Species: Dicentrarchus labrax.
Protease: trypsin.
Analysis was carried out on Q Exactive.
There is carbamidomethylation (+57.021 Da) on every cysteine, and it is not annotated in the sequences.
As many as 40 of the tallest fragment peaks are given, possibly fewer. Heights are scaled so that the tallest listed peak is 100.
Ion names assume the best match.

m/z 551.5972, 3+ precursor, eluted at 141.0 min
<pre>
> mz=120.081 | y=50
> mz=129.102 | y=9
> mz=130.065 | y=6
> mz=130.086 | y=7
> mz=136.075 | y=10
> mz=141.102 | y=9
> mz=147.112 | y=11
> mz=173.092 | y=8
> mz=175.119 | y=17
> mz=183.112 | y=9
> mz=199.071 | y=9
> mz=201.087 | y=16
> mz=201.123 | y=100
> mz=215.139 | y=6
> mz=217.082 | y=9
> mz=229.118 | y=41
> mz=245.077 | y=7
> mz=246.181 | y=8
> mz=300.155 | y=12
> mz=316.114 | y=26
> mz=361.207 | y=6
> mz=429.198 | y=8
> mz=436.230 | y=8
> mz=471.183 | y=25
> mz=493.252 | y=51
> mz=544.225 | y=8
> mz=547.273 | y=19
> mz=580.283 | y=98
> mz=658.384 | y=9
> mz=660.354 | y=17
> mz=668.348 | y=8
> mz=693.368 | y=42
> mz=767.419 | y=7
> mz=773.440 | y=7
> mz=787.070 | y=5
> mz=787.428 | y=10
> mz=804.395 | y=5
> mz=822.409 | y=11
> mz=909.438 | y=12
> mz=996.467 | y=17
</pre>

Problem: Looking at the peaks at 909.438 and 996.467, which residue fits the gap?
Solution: Here the gap is 87.029, a match for serine (S) with its residue mass of 87.032.

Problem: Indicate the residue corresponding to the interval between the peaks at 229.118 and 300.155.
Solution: Difference 71.037, in line with alanine (A) (residue mass 71.037).

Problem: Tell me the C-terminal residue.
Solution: R, that is, arginine.

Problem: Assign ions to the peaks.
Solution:
y1 +R 175.119
y3 +NF 436.230
y4 +G 493.252
y5 +S 580.283
y6 +L 693.368
y7 +E 822.409
y8 +S 909.438
y9 +S 996.467
b2 +DL 229.118
b3 +A 300.155
b4 +E 429.198
b5 +D 544.225
y7-H2O 804.395
a2 201.123
int AE-CO 173.092
int SE-H2O 199.071
int AE 201.087
int SE 217.082
int ED 245.077
int AED 316.114
F immonium 120.081

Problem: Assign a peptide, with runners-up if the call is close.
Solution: DLAEDLSSELSGNFR, high, 99%

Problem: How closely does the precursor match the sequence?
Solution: The m/z should be 551.5969 in theory, so the error is +0.5 ppm.

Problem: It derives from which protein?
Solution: Annexin (anxa4, A0A8C4E9A3), residues 72 to 86.

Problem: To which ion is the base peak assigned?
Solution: For m/z 201.123, the assignment is a2: the first 2 residues (DL), charge 1+, minus CO.